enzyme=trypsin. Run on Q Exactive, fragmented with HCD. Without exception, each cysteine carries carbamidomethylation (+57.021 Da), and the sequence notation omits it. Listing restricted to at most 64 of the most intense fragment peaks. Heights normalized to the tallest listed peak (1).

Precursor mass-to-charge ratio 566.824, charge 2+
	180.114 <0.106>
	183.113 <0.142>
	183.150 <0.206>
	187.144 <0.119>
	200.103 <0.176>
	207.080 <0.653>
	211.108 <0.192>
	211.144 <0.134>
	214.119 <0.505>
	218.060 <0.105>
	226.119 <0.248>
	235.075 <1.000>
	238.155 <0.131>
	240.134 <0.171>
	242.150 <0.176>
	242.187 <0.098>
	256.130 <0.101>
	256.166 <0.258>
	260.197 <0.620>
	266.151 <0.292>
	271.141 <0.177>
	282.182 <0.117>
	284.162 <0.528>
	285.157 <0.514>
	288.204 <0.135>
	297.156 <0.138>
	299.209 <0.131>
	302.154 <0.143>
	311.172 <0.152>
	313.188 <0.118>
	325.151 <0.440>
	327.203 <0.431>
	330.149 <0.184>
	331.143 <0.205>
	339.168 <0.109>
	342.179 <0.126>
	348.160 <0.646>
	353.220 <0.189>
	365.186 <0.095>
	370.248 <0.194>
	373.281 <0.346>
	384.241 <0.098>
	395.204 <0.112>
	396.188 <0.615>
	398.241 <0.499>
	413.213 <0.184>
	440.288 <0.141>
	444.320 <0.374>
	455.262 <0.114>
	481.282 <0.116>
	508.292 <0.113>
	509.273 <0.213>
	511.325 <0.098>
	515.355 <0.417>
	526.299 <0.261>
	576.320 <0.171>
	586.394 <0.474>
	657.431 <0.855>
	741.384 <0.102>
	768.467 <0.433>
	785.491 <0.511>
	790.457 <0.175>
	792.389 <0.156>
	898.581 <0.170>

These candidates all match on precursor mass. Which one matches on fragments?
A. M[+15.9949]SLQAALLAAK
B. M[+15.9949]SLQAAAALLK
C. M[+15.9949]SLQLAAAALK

Answer B: M[+15.9949]SLQAAAALLK. Matching the b and y ions to the spectrum gives 7 for A, 10 for B and 6 for C.

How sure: 0.99
Annotation: 207.080 = a2 | 214.119 = internal AAA | 235.075 = b2 | 242.187 = y2-H2O | 256.166 = internal AAL | 260.197 = y2 | 271.141 = internal QAA | 284.162 = b3-CH4SO | 285.157 = internal AAAA | 313.188 = internal LQA | 327.203 = internal AAAL | 330.149 = b3-H2O | 342.179 = internal QAAA | 348.160 = b3 | 373.281 = y3 | 444.320 = y4 | 515.355 = y5 | 586.394 = y6 | 657.431 = y7 | 768.467 = y8-NH3 | 785.491 = y8 | 898.581 = y9